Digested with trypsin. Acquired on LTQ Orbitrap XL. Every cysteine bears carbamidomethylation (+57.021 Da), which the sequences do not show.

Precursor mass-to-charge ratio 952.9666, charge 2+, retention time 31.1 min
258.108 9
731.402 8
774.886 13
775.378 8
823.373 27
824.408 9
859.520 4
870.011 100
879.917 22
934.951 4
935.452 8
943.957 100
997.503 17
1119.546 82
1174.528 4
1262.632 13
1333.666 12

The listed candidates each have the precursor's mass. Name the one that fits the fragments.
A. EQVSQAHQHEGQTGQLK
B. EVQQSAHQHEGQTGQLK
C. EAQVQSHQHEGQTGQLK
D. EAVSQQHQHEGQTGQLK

Answer: A
Matched b and y ions stand at 10 for A, 8 for B, 6 for C and 6 for D.

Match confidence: secure
Peak labels:
y7	731.402
y9	997.503
y11	1262.632
y12	1333.666
y14^2	774.886
y15^2	824.408
b2	258.108
b10	1174.528
b15^2	823.373
b16^2	879.917
precursor-H2O^2	943.957